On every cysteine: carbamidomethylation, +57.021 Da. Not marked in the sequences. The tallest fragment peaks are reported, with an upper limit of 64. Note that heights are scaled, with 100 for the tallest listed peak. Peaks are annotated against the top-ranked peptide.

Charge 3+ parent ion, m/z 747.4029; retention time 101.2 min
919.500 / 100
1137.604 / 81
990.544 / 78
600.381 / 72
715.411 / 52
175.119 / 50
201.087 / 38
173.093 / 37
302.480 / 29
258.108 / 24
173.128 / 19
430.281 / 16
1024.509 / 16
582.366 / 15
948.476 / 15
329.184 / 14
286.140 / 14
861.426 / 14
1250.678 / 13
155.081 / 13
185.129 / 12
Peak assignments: 175.119 y1 +R, 430.281 y4 +LAA, 600.381 y6 +GI, 715.411 y7 +D, 919.500 y9 +GF, 990.544 y10 +A, 201.087 b2 +AE, 258.108 b3 +G, 1024.509 b10, 1137.604 b11 +L, 1250.678 b12 +I, 173.093 a2, 185.129 int. IA, 286.140 int. EGV
Top hit: AEGVEAPRDVLIAGFDGILAAR [0.90]
Modifications: none; Elemental formula: C99H162N28O31; Precursor error: -4.1 ppm; Matched intensity: 84%; Backbone bonds with an ion: 10 of 21; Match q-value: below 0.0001; Precursor neutral mass: 2239.187 Da

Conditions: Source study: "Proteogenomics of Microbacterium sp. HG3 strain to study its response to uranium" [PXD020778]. Sampled organism(s): Microbacterium sp. Conditions of this sample: strain: HG3. The peptides come from proteins digested with trypsin. Mass spectrometer: Q Exactive HF.